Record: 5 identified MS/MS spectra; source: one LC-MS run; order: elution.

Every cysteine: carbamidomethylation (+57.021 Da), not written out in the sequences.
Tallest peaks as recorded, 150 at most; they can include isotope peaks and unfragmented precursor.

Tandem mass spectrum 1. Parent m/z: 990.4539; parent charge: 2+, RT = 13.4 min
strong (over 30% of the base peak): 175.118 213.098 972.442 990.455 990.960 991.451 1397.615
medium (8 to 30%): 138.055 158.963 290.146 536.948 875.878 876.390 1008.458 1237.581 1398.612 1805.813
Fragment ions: y1 +R 175.118, y2 +D 290.146, y7 972.442, y9 +HK 1237.581, y10 +C 1397.615, y13++ +SHE 875.878, b8 1008.458, b14 1805.813, precursor++ 990.455, precursor++ isotope 990.960, y10 isotope 1398.612
What it could be:
* TKSHECHKYQVYEDR | very likely, 90%
Modifications: only the fixed ones; Explained intensity: 71%; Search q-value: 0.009

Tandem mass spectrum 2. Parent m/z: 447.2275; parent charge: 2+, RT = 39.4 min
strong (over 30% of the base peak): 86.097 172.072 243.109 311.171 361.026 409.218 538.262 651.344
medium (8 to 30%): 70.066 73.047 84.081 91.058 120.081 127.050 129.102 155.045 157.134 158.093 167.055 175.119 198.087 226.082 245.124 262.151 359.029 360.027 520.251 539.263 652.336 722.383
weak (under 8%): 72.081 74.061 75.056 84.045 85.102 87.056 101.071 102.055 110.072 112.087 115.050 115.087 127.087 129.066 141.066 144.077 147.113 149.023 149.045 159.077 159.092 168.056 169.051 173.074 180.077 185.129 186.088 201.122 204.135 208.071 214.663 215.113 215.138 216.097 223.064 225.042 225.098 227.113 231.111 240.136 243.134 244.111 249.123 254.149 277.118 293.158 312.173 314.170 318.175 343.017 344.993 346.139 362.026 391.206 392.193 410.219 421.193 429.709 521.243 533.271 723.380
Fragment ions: y1 +R 175.119, y2 +S 262.151, y3 +F 409.218, y4 +E 538.262, y5 +L 651.344, y6 +A 722.383, b2 +GN 172.072, b3 +A 243.109, y1-NH3 158.093, y2-NH3 245.124, y3-H2O 391.206, y3-NH3 392.193, y4-H2O 520.251, b2-NH3 155.045, b3-H2O 225.098, b3-NH3 226.082, a2 144.077, a3 215.113, AL-CO internal 157.134, AL internal 185.129, NA internal 186.088, LE-CO internal 215.138, LE internal 243.134, EF-CO internal 249.123, EF internal 277.118, ALE internal 314.170, imm(E-H2O) 84.045, imm(L/I) 86.097, imm(N) 87.056, imm(E) 102.055, imm(R-NH3) 112.087, imm(F) 120.081, b2 isotope 173.074, b3 isotope 244.111, y3 isotope 410.219, y4 isotope 539.263, y6 isotope 723.380
What it could be:
* GNALEFSR | near certain, 99%
Modifications: none; Explained intensity: 62%; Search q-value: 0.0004

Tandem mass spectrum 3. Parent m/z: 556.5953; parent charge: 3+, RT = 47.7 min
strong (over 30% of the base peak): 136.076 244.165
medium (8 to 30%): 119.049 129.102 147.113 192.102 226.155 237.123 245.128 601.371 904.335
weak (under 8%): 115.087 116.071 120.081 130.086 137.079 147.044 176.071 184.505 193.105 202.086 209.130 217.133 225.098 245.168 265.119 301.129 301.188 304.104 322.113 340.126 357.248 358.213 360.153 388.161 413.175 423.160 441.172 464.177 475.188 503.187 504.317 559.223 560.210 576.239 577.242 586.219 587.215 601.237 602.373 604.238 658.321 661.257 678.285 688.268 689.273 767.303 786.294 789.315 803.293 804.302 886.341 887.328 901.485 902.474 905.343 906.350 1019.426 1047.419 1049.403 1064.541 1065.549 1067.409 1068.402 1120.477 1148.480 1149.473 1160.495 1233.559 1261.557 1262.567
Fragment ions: y1 +K 147.113, y2 +P 244.165, y3 +I 357.248, y4 +F 504.317, y5 +P 601.371, y5++ 301.188, y8 +GQD 901.485, y9 +Y 1064.541, b2 +YT 265.119, b5 +DSH 604.238, b6 +Y 767.303, b9 +GQD 1067.409, y1-H2O 129.102, y1-NH3 130.086, y2-H2O 226.155, b5-H2O 586.219, b9-H2O 1049.403, a2 237.123, a5 576.239, PF-CO internal 217.133, SH internal 225.098, PF internal 245.128, HY internal 301.129, DSH-H2O internal 322.113, DSH internal 340.126, PFI internal 358.213, DPF internal 360.153, SHY internal 388.161, TDSH internal 441.172, YGQD internal 464.177, DSHY internal 503.187, imm(F) 120.081, imm(Y) 136.076, imm(Y) isotope 137.079, y2 isotope 245.168, a5 isotope 577.242, y5 isotope 602.373, y9 isotope 1065.549
What it could be:
* YTDSHYGQDPFIPK | near certain, 99%
Modifications: none; Explained intensity: 72%; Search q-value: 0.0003

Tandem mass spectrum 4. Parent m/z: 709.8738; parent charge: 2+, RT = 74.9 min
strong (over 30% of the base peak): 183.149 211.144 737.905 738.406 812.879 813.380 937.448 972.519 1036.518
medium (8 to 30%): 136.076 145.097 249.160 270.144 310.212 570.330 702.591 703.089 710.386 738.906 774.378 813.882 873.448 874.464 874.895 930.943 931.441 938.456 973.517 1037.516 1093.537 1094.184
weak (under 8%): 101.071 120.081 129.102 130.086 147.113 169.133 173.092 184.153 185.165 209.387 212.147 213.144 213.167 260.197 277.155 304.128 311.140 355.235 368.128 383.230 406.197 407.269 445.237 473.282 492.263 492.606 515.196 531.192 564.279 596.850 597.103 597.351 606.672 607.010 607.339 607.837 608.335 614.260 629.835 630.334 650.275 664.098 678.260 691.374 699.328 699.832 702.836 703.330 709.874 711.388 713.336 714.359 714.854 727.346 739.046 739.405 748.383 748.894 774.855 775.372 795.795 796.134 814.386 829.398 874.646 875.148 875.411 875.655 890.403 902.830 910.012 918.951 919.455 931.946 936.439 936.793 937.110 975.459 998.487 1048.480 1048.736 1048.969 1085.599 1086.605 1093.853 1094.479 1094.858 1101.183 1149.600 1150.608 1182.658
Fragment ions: y1 +K 147.113, y2 +L 260.197, y3 +F 407.269, y4 +Y 570.330, y6 +GM(+15.99) 774.378, y7 +Y 937.448, y8 +V 1036.518, y9 +I 1149.600, b2 +TA 173.092, b3 +P 270.144, b4 +I 383.230, y1-H2O 129.102, y1-NH3 130.086, y6-CH4SO 710.386, y7-CH4SO 873.448, y8-CH4SO 972.519, y9-CH4SO 1085.599, y10-CH4SO 1182.658, a2 145.097, a4 355.235, precursor++ 709.874, PIV internal 310.212, YGM(+15.99) internal 368.128, GM(+15.99)YF internal 515.196, YGM(+15.99)Y internal 531.192, imm(F) 120.081, imm(Y) 136.076, y6-CH4SO isotope 711.388, y7 isotope 938.456, y8-CH4SO isotope 973.517, y8 isotope 1037.516, y9-CH4SO isotope 1086.605, y9 isotope 1150.608
What it could be:
* TAPIVYGM(+15.99)YFLK | near certain, 99%
Modifications: oxidation on M8; Explained intensity: 31%; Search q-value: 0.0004

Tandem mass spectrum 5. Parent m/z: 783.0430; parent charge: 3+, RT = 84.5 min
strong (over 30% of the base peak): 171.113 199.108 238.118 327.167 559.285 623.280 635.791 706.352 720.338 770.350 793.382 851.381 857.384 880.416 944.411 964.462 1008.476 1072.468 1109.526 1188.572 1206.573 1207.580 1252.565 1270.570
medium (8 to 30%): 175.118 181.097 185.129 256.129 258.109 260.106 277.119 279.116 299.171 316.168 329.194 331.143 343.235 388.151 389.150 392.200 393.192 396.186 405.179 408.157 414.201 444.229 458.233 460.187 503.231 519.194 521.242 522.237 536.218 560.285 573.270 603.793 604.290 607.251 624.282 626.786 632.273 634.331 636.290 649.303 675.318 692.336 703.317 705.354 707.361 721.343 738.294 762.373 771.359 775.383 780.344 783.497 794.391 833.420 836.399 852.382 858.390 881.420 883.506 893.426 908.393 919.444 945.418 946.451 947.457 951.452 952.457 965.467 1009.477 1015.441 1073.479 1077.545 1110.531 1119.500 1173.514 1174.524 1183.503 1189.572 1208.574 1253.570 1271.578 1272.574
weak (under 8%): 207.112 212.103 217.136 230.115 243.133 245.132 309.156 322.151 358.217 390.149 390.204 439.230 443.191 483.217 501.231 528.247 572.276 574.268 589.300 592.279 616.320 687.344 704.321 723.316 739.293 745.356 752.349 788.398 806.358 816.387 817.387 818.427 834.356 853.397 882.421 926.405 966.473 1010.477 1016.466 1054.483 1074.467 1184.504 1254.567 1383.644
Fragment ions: y1 +R 175.118, y2 +M(+15.99) 322.151, y3 +A 393.192, y4 +E 522.237, y5 +T 623.280, y6 +F 770.350, y7 +S 857.384, y8 +S 944.411, y9 +A 1015.441, y10 +G 1072.468, y11 +T 1173.514, y12 +P 1270.570, y12++ 635.791, y13 +L 1383.644, y13++ 692.336, y18++ 1016.466, b2 +LA 185.129, b3 +M 316.168, b4 +Q 444.229, b5 +E 573.270, b6 +F 720.338, b7 +M 851.381, b8 +I 964.462, b9 +L 1077.545, y3-CH4SO 329.194, y4-CH4SO 458.233, y5-CH4SO 559.285, y6-CH4SO 706.352, y6-H2O 752.349, y7-CH4SO 793.382, y8-CH4SO 880.416, y8-H2O 926.405, y9-CH4SO 951.452, y10-CH4SO 1008.476, y11-CH4SO 1109.526, y12-CH4SO 1206.573, y12-H2O 1252.565, y12-CH4SO++ 603.793, y12-H2O++ 626.786, b6-NH3 703.317, b7-NH3 834.356, b8-H2O 946.451, TGA-H2O internal 212.103, TGA internal 230.115, PTG-H2O internal 238.118, PTG internal 256.129, PTGA internal 327.167, AMQ internal 331.143, MIL internal 358.217, MQE internal 389.150, EFM-H2O internal 390.149, FMI internal 392.200, QEF internal 405.179, EFM internal 408.157, PTGAS internal 414.201, AMQE internal 460.187, PTGASS internal 501.231, EFMI internal 521.242, MQEF internal 536.218, y5-CH4SO isotope 560.285, b5 isotope 574.268, y12-CH4SO++ isotope 604.290, y5 isotope 624.282, y12++ isotope 636.290, b6-NH3 isotope 704.321, y6-CH4SO isotope 707.361, b6 isotope 721.343, y6 isotope 771.359, y7-CH4SO isotope 794.391, b7 isotope 852.382, y7 isotope 858.390, y8-CH4SO isotope 881.420, y8-CH4SO 2nd isotope 882.421, y8 isotope 945.418, b8-H2O isotope 947.457, y9-CH4SO isotope 952.457, b8 isotope 965.467, b8 2nd isotope 966.473, y10-CH4SO isotope 1009.477, y10-CH4SO 2nd isotope 1010.477, y10 isotope 1073.479, y11-CH4SO isotope 1110.531, y11 isotope 1174.524, y12-CH4SO isotope 1207.580, y12-CH4SO 2nd isotope 1208.574, y12-H2O isotope 1253.570, y12-H2O 2nd isotope 1254.567, y12 isotope 1271.578, y12 2nd isotope 1272.574
What it could be:
* LAMQEFMILPTGASSFTEAM(+15.99)R | near certain, 99%
Modifications: oxidation on M20; Explained intensity: 76%; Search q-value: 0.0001

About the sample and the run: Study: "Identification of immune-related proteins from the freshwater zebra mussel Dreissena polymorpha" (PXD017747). Taxon: Dreissena polymorpha. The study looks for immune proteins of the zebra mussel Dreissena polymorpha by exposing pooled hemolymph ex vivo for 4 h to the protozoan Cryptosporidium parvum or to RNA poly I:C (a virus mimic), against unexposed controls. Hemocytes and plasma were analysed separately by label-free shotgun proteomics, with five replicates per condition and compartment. Digestion protease: trypsin. Note that the instrument was Q Exactive HF.